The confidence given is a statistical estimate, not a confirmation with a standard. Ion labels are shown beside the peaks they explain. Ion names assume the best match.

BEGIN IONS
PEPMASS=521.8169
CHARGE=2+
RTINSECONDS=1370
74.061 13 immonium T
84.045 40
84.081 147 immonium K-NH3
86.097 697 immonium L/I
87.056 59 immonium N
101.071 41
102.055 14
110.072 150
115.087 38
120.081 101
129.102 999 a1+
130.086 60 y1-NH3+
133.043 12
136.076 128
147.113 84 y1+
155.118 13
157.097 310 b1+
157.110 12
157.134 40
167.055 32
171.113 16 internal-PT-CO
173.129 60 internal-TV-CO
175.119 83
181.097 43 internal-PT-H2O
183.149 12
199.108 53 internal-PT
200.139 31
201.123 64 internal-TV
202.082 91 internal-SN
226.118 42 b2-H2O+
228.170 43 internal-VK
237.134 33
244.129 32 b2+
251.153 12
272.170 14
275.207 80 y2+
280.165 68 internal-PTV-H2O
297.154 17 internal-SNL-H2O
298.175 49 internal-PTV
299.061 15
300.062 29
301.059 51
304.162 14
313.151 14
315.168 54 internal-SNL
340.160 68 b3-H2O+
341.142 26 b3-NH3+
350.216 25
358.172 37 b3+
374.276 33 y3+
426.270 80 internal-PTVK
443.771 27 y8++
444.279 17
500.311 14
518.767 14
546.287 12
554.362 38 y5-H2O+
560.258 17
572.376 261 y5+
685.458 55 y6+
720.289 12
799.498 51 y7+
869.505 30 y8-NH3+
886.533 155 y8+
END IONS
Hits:
  [+43.0058]-ISNLPTVKK, probability 99%
PTMs: carbamylation on the N-terminus | Monoisotopic mass: 1041.6182 Da | Backbone bonds with an ion: 7 of 8 | Neutral mass: 1041.619 Da | Order not fixed by the main ion series: P5-T6

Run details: Taxonomy: Homo sapiens. Recorded for this sample: material: lung tissue; clinical group: lung squamous cell carcinoma tumor; method: label-free LC-MS/MS, Q Exactive, basic reversed-phase fractionation; fraction: bRPLC fraction 06. The sample was digested using trypsin. Acquired with HCD fragmentation.